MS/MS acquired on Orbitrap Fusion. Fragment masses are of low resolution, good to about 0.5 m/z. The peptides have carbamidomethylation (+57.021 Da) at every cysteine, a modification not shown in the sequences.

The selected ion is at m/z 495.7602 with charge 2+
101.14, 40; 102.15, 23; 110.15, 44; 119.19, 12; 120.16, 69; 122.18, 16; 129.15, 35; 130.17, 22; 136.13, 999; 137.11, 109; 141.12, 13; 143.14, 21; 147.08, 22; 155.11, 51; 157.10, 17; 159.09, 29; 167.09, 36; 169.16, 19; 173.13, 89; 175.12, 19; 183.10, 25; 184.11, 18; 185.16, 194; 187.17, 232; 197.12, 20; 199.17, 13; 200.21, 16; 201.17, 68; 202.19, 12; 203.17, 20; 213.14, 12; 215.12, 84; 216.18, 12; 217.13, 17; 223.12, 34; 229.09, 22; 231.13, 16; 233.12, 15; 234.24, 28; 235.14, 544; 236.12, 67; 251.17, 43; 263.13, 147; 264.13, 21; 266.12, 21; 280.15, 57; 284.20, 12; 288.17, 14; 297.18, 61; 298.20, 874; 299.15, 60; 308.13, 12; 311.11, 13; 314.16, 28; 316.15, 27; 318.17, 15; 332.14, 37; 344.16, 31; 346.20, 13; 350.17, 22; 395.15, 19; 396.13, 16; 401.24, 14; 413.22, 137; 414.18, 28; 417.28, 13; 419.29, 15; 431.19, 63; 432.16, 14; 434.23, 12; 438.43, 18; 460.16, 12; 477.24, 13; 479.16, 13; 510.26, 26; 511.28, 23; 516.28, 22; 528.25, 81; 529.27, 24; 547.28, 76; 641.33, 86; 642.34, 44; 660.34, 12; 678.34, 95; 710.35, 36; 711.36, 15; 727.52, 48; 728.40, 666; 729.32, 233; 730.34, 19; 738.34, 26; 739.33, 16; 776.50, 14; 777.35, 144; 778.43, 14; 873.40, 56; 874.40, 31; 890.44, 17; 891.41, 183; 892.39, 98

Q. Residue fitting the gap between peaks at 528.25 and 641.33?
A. The observed gap, 113.08, agrees with the residue mass of leucine or isoleucine (L/I), 113.08.

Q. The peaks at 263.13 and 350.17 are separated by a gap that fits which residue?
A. The interval measures 87.04 and matches serine (S), residue mass 87.03.

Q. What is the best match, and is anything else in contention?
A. VYSLDDIR(+10)
Probability: 99%
Competing matches: none

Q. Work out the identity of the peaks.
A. Imm-Y at 136.13, y1-H2O at 167.09, y1 at 185.16, a2 at 235.14, b2 at 263.13, y2-H2O at 280.15, y2 at 298.20, b3-H2O at 332.14, b3 at 350.17, y3 at 413.22, y3+i at 414.18, y4-H2O at 510.26, y4 at 528.25, y4+i at 529.27, y5 at 641.33, y5+i at 642.34, y6-H2O at 710.35, y6 at 728.40, y6+i at 729.32, y7-H2O at 873.40, y7 at 891.41, y7+i at 892.39

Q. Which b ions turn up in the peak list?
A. b2 and b3.

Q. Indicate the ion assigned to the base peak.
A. m/z 136.13, ion Imm-Y, the immonium ion of tyrosine.